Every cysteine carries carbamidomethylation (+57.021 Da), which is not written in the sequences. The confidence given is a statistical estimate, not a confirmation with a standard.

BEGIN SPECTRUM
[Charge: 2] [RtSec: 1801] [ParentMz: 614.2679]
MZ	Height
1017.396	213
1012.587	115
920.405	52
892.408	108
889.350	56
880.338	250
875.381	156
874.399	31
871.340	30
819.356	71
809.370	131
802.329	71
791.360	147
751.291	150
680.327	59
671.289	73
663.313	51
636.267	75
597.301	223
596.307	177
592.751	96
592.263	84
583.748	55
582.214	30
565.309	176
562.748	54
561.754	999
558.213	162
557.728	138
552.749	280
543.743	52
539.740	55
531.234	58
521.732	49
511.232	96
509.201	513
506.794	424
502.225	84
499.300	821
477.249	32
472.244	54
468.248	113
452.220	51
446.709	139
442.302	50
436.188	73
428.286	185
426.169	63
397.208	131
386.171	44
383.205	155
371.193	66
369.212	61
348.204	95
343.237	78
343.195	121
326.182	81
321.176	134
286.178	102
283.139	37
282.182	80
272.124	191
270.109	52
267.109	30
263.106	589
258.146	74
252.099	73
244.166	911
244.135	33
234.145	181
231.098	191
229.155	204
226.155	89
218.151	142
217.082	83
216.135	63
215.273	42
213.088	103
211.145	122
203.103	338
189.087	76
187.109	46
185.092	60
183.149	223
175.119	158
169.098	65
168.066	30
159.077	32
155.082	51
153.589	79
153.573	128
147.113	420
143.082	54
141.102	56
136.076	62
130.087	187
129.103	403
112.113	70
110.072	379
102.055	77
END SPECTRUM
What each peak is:
m/z 147.113: y1 +K
m/z 436.188: y3 +CE
m/z 636.267: y5 +AE
m/z 751.291: y6 +D
m/z 880.338: y7 +E
m/z 1017.396: y8 +H
m/z 509.201: y8^2
m/z 211.145: b2 +[Delta:H(2)C(2)]-LA
m/z 348.204: b3 +H
m/z 477.249: b4 +E
m/z 663.313: b6 +DA
m/z 129.103: y1-H2O
m/z 130.087: y1-NH3
m/z 258.146: y2-H2O
m/z 112.113: a1
m/z 183.149: a2
m/z 102.055: imm(E)
m/z 110.072: imm(H)
Matches:
  [Delta:H(2)C(2)]-LAHEDAECEK | 0.45
  other | 0.55
Precursor neutral mass: 1226.521 Da

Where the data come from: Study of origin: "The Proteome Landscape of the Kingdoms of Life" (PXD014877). A survey of the proteomes of about 100 taxonomically diverse organisms from all kingdoms of life (bacteria, archaea, protists, fungi, plants, animals), measured with one standardized workflow using a microstructured chromatography column. Eukaryotic digests were split into 8 high-pH reversed-phase fractions, while prokaryotes were measured as single runs. The data are used to compare proteome composition across species and to train peptide property prediction. Sample details: organism: Gallus gallus; fraction: high-pH fraction 7. The proteins had been digested by trypsin. The instrument was Q Exactive, and the fragmentation method was HCD.